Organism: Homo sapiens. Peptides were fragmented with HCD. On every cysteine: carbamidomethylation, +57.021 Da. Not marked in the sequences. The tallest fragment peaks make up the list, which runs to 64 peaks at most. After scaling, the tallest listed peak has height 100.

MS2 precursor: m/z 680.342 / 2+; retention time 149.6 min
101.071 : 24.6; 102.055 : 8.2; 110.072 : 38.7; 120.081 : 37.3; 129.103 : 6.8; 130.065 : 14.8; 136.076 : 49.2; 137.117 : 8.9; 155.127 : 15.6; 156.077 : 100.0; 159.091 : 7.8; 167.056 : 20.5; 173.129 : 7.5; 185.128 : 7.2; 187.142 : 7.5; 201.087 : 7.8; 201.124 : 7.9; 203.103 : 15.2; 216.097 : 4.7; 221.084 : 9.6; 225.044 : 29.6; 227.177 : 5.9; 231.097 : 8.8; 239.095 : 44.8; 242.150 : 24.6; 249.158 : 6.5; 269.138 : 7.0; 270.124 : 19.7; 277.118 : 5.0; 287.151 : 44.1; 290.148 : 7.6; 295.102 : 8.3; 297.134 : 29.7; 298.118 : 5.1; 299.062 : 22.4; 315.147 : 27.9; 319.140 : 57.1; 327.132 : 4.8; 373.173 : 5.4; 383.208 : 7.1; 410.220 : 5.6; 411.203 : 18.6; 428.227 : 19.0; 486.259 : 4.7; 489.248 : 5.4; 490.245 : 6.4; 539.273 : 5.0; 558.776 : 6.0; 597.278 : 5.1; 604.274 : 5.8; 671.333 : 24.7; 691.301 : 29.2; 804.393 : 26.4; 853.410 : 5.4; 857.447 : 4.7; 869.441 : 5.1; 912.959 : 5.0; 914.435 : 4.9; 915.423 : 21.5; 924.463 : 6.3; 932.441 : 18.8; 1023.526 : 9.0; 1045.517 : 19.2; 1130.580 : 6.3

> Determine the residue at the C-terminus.
The residue is histidine (H).

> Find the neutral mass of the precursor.
From (m/z − 1.00728) × 2 we get 1358.669 Da.

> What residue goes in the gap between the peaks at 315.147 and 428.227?
The interval measures 113.080 and matches leucine or isoleucine (L/I), residue mass 113.084.

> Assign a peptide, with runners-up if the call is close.
1) QWIQISDAVYH: 0.99

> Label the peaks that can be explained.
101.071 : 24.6 a1; 102.055 : 8.2 n/a; 110.072 : 38.7 imm H; 120.081 : 37.3 n/a; 129.103 : 6.8 n/a; 130.065 : 14.8 n/a; 136.076 : 49.2 imm Y; 137.117 : 8.9 n/a; 155.127 : 15.6 n/a; 156.077 : 100.0 y1; 159.091 : 7.8 imm W; 167.056 : 20.5 n/a; 173.129 : 7.5 int. IS-CO; 185.128 : 7.2 n/a; 187.142 : 7.5 n/a; 201.087 : 7.8 n/a; 201.124 : 7.9 int. IS; 203.103 : 15.2 n/a; 216.097 : 4.7 n/a; 221.084 : 9.6 n/a; 225.044 : 29.6 n/a; 227.177 : 5.9 n/a; 231.097 : 8.8 n/a; 239.095 : 44.8 n/a; 242.150 : 24.6 int. IQ; 249.158 : 6.5 n/a; 269.138 : 7.0 n/a; 270.124 : 19.7 n/a; 277.118 : 5.0 n/a; 287.151 : 44.1 a2; 290.148 : 7.6 n/a; 295.102 : 8.3 n/a; 297.134 : 29.7 b2-H2O; 298.118 : 5.1 b2-NH3; 299.062 : 22.4 n/a; 315.147 : 27.9 b2; 319.140 : 57.1 y2; 327.132 : 4.8 n/a; 373.173 : 5.4 int. SDAV; 383.208 : 7.1 n/a; 410.220 : 5.6 b3-H2O; 411.203 : 18.6 b3-NH3; 428.227 : 19.0 b3; 486.259 : 4.7 n/a; 489.248 : 5.4 y4; 490.245 : 6.4 n/a; 539.273 : 5.0 n/a; 558.776 : 6.0 n/a; 597.278 : 5.1 n/a; 604.274 : 5.8 y5; 671.333 : 24.7 precursor-H2O^2+; 691.301 : 29.2 y6; 804.393 : 26.4 y7; 853.410 : 5.4 b7-H2O; 857.447 : 4.7 n/a; 869.441 : 5.1 n/a; 912.959 : 5.0 n/a; 914.435 : 4.9 y8-H2O; 915.423 : 21.5 y8-NH3; 924.463 : 6.3 b8-H2O; 932.441 : 18.8 y8; 1023.526 : 9.0 b9-H2O; 1045.517 : 19.2 y9; 1130.580 : 6.3 n/a

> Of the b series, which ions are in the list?
b2 and b3.